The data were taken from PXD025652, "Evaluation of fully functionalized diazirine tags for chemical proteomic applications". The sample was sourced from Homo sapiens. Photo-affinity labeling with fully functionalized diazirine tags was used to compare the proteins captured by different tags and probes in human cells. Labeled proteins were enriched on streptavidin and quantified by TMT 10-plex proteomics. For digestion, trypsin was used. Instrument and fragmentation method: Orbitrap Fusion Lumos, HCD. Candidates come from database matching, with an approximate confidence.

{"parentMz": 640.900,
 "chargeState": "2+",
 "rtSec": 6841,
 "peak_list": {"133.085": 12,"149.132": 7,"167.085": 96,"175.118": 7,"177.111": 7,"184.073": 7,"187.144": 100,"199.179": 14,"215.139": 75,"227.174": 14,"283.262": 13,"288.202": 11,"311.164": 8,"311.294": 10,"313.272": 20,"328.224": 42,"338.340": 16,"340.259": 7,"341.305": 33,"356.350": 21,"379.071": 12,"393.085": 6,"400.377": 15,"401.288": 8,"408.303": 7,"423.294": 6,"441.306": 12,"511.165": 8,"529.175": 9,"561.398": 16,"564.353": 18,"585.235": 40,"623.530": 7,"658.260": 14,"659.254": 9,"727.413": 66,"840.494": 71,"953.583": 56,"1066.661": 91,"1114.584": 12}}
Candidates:
1. TILLLYYLLR	0.99
Monoisotopic mass: 1279.7904 Da | Intensity explained: 60% | Bond coverage: 8 of 9 | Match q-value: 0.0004 | Precursor neutral mass: 1279.785 Da | Stretches of unproven order: T1-I2
Ions assigned: 175.118 y1; 187.144 a2; 199.179 IL-CO internal; 215.139 b2; 227.174 IL internal; 288.202 y2; 328.224 b3; 340.259 ILL internal; 401.288 y3; 423.294 b4-H2O; 441.306 b4; 564.353 y4; 727.413 y5; 840.494 y6; 953.583 y7; 1066.661 y8